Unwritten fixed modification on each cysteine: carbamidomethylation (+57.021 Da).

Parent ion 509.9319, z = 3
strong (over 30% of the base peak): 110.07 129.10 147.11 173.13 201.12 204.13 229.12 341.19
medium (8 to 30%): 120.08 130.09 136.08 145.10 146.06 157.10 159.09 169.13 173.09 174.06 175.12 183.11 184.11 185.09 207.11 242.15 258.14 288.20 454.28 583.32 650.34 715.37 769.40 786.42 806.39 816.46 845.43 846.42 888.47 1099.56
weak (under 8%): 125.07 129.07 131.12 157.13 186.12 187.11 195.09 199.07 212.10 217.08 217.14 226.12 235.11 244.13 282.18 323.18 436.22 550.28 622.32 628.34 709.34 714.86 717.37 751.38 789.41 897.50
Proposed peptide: VESLSDKWEIHGK
Confidence: 99%
Precursor mass error: +0.6 ppm
Cleavages seen: 10 of 12
Protein match: Small ribosomal subunit protein uS14c (rps14, A0A0G2QXJ1)
Order not fixed by the main ion series: S3-L4, S5-D6
Fragment annotation:
| m/z | ion |
|---|---|
| 147.11 | y1 |
| 204.13 | y2 |
| 341.19 | y3 |
| 454.28 | y4 |
| 583.32 | y5 |
| 769.40 | y6 |
| 897.50 | y7 |
| 1099.56 | y9 |
| 550.28 | y9^2 |
| 650.34 | y11^2 |
| 714.86 | y12^2 |
| 229.12 | b2 |
| 129.10 | y1-H2O |
| 130.09 | y1-NH3 |
| 186.12 | y2-H2O |
| 187.11 | y2-NH3 |
| 323.18 | y3-H2O |
| 201.12 | a2 |
| 195.09 | int(HG) |
| 199.07 | int(ES-H2O) |
| 217.08 | int(ES) |
| 244.13 | int(DK) |
| 110.07 | immonium H |
| 159.09 | immonium W |

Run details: Protease used: trypsin. Which instrument? Q Exactive.